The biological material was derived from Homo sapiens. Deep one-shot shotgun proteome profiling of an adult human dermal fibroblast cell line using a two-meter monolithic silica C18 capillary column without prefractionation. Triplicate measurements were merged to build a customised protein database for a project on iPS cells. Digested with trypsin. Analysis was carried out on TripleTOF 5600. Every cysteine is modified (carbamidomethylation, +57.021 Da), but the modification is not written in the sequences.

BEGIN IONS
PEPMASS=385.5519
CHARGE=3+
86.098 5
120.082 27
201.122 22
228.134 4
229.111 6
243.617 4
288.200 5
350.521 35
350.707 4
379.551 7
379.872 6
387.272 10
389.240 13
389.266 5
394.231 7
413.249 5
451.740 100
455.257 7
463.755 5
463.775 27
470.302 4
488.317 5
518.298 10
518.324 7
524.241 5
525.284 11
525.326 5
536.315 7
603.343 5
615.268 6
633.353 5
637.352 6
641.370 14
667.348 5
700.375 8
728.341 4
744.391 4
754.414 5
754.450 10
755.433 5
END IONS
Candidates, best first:
1. LNVGAPDVTLR 90%
Monoisotopic mass: 1153.6455 Da
Mass error: -10.1 ppm
Explained intensity: 13%
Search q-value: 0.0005
Source protein: Neuroblast differentiation-associated protein AHNAK (AHNAK, Q09666)
Position in protein: 5356-5366
Species: Homo sapiens
Measured neutral mass: 1153.634 Da
Residues whose order the peaks leave open: L1-N2, V3-A5, V8-T9, L10-R11
Marked peaks:
L/I immonium: 86.098
b2: 228.134
y2: 288.200
y6(2+): 350.707
precursor-H2O(3+): 379.551
b5: 455.257
y4-H2O: 470.302
y4: 488.317
y5: 603.343
b7: 667.348
y7-NH3: 754.414